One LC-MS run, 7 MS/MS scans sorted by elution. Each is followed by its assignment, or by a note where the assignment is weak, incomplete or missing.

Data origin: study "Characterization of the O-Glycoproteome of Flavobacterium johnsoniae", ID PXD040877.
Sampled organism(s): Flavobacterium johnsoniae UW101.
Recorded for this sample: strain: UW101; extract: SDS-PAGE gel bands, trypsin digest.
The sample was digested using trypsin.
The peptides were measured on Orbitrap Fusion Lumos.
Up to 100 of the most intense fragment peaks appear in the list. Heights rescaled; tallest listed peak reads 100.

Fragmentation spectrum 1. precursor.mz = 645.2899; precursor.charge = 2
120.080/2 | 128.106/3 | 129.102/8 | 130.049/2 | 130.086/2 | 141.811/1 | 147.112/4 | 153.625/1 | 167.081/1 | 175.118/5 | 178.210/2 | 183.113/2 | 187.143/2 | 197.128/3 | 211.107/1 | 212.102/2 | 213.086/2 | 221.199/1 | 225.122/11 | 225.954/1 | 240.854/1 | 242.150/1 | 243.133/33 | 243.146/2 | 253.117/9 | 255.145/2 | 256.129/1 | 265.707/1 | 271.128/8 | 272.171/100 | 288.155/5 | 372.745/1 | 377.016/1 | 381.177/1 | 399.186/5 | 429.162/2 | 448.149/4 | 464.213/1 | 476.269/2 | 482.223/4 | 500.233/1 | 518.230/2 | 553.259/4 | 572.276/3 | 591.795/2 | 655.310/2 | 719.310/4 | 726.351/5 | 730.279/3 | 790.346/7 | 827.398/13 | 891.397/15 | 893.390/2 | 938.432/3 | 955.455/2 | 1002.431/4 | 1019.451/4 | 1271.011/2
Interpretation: (ac)-DLQTAM(ox)QGDPR, 0.75
Precursor neutral mass: 1288.565 Da
Peak annotations: 130.049 a1; 175.118 y1; 213.086 internal-DP; 242.150 internal-LQ; 243.133 a2; 253.117 b2-H2O; 255.145 y2-NH3; 271.128 b2; 272.171 y2; 381.177 b3-H2O; 399.186 b3; 448.149 internal-M(ox)QGD; 482.223 b4-H2O; 500.233 b4; 553.259 b5-H2O; 572.276 y5; 655.310 y6-CH4SO; 719.310 y6; 726.351 y7-CH4SO; 790.346 y7; 827.398 y8-CH4SO; 891.397 y8; 955.455 y9-CH4SO; 1002.431 y9-NH3; 1019.451 y9

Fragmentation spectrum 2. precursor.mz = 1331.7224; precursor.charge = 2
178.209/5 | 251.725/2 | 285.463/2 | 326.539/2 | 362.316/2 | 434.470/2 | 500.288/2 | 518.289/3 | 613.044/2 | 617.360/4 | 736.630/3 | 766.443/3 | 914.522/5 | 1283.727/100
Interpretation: TLRIGASDLLVGSGGISGN(deam)IYLETVR, 0.30
Precursor neutral mass: 2661.430 Da
Peak annotations: 617.360 y5; 1283.727 b13

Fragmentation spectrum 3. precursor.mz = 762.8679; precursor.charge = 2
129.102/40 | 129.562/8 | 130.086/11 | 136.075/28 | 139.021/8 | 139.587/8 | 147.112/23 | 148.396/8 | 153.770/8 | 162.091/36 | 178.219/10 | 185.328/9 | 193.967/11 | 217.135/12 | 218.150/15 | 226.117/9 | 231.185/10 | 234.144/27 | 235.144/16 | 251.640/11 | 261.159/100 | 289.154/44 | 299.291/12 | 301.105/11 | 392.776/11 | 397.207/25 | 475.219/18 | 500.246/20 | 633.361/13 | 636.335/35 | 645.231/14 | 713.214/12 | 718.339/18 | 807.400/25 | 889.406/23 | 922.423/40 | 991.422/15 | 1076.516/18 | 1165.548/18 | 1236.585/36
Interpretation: (+26)-VYADKDGNPAAYSK, 0.85
Organism: Flavobacterium johnsoniae
Precursor neutral mass: 1523.721 Da
Peak annotations: 129.102 y1-H2O; 130.086 y1-NH3; 136.075 immonium Y; 147.112 y1; 234.144 y2; 261.159 a2; 289.154 b2; 397.207 y3; 475.219 b4; 636.335 y6; 718.339 b6; 807.400 y8; 889.406 b8; 922.423 y9; 1165.548 y11; 1236.585 y12

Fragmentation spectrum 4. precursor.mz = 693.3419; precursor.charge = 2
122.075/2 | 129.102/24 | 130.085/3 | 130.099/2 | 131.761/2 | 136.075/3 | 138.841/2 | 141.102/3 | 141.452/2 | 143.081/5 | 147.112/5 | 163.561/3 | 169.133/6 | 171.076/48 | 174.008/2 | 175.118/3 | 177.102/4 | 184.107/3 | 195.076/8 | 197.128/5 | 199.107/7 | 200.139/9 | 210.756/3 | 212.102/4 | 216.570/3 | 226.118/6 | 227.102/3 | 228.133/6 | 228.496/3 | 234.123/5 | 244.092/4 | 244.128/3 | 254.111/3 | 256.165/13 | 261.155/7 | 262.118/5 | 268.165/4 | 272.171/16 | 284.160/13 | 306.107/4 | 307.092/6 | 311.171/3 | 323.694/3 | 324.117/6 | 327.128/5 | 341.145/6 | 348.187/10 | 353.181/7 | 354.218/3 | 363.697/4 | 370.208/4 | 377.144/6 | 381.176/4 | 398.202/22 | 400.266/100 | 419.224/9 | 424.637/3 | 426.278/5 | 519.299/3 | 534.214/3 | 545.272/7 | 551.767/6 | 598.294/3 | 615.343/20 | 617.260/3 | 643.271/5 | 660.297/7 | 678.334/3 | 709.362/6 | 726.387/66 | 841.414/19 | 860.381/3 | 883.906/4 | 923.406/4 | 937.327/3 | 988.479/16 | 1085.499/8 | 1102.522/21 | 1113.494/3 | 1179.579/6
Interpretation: (+26)-SGINFDPNDPRK, 0.80
Precursor neutral mass: 1384.669 Da
Peak annotations: 129.102 y1-H2O; 130.085 y1-NH3; 143.081 a2; 147.112 y1; 171.076 b2; 184.107 internal-PN-CO; 200.139 internal-IN-CO; 212.102 internal-PN; 228.133 internal-IN; 234.123 internal-NF-CO; 256.165 a3; 262.118 internal-NF; 284.160 b3; 327.128 internal-DPN; 363.697 y6++; 370.208 a4; 377.144 internal-NFD; 381.176 b4-NH3; 398.202 b4; 400.266 y3; 545.272 b5; 551.767 y9++; 643.271 b6-NH3; 660.297 b6; 709.362 y6-NH3; 726.387 y6; 841.414 y7; 988.479 y8; 1085.499 y9-NH3; 1102.522 y9

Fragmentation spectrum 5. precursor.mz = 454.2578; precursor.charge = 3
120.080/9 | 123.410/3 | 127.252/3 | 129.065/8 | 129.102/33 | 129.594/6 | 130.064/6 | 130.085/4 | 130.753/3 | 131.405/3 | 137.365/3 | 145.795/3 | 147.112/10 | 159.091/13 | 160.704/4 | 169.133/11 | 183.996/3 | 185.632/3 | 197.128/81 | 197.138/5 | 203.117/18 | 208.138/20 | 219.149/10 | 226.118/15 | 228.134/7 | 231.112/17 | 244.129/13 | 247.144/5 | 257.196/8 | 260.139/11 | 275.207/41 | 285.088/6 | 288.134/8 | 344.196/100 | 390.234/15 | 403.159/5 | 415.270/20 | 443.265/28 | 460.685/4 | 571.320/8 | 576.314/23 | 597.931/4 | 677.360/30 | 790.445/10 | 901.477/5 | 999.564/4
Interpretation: (+26)-IGFVQLTWDKK, 0.90
Organism: Flavobacterium johnsoniae
Precursor neutral mass: 1359.752 Da
Peak annotations: 120.080 immonium F; 129.102 y1-H2O; 129.594 y2-NH3++; 130.085 y1-NH3; 147.112 y1; 159.091 immonium W; 169.133 a2; 197.128 b2; 219.149 internal-FV-CO; 228.134 internal-VQ; 244.129 internal-DK; 247.144 internal-FV; 257.196 y2-H2O; 260.139 internal-TW-CO; 275.207 y2; 288.134 internal-TW; 344.196 b3; 390.234 y3; 403.159 internal-TWD; 415.270 a4; 443.265 b4; 571.320 b5; 576.314 y4; 677.360 y5; 790.445 y6; 901.477 y7-NH3; 999.564 y8-H2O

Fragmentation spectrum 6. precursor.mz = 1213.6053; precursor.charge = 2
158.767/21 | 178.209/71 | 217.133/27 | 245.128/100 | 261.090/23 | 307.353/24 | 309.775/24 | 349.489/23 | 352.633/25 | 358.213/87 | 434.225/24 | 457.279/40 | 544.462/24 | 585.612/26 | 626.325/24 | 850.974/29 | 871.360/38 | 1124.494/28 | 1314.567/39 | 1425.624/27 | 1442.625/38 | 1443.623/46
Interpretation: LTAPFIVLQGATDQVC(cam)NYADTK as its M+1 isotope, 0.60
Precursor neutral mass: 2425.196 Da (M+1 peak)
Peak annotations: 434.225 y4; 871.360 y7; 1314.567 y11; 1442.625 y13; 1443.623 y13 isotope

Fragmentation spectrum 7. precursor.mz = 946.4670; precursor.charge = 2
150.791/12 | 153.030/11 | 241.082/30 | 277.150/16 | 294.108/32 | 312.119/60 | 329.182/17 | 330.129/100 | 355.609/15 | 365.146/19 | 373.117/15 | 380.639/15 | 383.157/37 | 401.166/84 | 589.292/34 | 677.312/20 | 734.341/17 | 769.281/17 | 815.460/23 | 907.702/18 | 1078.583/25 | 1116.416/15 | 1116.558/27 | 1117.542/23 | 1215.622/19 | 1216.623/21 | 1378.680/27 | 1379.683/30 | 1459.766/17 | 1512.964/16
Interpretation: (ac)-ESAAIYVADDLINEQAK, 0.40
Precursor neutral mass: 1890.919 Da
Peak annotations: 241.082 b2-H2O; 312.119 b3-H2O; 329.182 y3-NH3; 330.129 b3; 383.157 b4-H2O; 401.166 b4; 589.292 y5; 677.312 b6; 815.460 y7; 1116.558 y10; 1215.622 y11; 1216.623 y11 isotope; 1378.680 y12; 1379.683 y12 isotope